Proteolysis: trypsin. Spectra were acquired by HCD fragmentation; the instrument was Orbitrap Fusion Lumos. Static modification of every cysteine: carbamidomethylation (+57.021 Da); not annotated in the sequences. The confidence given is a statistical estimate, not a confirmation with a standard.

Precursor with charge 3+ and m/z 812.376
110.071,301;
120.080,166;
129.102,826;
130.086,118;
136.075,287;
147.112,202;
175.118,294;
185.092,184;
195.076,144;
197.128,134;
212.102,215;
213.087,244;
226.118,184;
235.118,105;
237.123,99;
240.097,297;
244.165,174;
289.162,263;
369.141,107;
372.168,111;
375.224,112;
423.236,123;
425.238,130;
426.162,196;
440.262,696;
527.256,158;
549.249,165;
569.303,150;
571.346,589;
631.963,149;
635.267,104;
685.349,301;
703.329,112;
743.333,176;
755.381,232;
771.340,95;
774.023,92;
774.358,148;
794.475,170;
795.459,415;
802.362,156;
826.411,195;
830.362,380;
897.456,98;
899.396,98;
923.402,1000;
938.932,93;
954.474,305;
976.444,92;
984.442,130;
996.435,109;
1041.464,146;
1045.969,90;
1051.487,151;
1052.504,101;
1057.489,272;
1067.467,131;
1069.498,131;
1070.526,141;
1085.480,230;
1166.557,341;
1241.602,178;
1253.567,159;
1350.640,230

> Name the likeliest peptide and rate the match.
* RPSADSESPGTPSPDGAAWEPPAR: high, 99%

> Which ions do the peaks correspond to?
175.118 = y1 | 372.168 = b7++ | 423.236 = y4-NH3 | 440.262 = y4 | 527.256 = b5 | 569.303 = y5 | 743.333 = b7 | 755.381 = y6 | 802.362 = a8 | 826.411 = y7 | 830.362 = b8 | 897.456 = y8 | 954.474 = y9 | 984.442 = b10 | 1051.487 = y10-H2O | 1057.489 = a11 | 1067.467 = b11-H2O | 1069.498 = y10 | 1085.480 = b11 | 1166.557 = y11 | 1350.640 = y13

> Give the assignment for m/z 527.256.
m/z 527.256 is assigned as b5, that is, the first 5 residues (RPSAD), charge 1+.

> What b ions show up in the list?
b5, b7, b8, b10 and b11.

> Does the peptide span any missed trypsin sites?
Count: 0.